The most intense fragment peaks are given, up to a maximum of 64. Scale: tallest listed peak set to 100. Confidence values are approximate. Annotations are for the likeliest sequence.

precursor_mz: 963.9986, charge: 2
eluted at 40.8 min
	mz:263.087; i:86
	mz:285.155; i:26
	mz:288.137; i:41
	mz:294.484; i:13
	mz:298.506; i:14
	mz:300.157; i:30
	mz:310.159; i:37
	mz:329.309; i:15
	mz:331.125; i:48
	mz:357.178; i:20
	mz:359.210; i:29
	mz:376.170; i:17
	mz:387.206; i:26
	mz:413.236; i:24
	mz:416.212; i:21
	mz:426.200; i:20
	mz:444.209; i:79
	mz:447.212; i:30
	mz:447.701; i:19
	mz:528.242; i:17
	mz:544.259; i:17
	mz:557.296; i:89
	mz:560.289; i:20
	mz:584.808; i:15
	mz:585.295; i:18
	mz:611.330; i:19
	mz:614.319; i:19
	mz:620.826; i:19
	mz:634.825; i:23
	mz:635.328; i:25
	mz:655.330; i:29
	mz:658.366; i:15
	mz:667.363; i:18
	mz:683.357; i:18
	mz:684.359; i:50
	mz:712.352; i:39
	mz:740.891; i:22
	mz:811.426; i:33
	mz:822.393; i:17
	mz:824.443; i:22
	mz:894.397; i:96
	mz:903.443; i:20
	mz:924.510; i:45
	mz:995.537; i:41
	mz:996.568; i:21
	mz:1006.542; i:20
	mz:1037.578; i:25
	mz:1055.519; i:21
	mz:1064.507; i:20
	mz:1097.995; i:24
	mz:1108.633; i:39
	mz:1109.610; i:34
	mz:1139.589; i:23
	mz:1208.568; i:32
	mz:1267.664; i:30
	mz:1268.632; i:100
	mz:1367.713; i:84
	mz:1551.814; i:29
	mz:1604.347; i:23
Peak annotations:
- 263.087: y2 +DE
- 376.170: y3 +I
- 447.212: y4 +A
- 560.289: y5 +L
- 331.125: b4
- 444.209: b5 +I
- 557.296: b6 +I
- 614.319: b7 +G
- 824.443: b9 +PL
- 1139.589: b12 +SEV
- 1268.632: b13 +E
- 1367.713: b14 +V
- 1551.814: b16 +LA
- 426.200: b5-H2O
- 416.212: a5
- 300.157: internal GEI
- 357.178: internal GGEI
- 413.236: internal GEII
- 655.330: internal PLSEVE
Potential peptides:
1. SGGEIIGPLSEVEVLAIDE: secure, 99%
Modified residues: none
Formula: C84H139N19O32
Mass error: -0.4 ppm
Explained intensity: 42%
Measured neutral mass: 1925.983 Da
Stretches of unproven order: S1-E4, P8-L9, S10-V12, D18-E19

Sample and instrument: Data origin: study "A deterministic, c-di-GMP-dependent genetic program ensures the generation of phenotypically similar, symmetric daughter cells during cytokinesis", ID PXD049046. Sample origin: Myxococcus xanthus. The sample: material: cells; treatment: biotin 100 µM and cephalexin 35 µg/ml; time: 4 h; medium: 1% CTT liquid medium; extract: streptavidin enrichment of biotinylated proteins, on-bead tryptic digest. Proteolysis was carried out with trypsin. Tandem mass spectra were obtained on Orbitrap Exploris 480 by means of HCD fragmentation.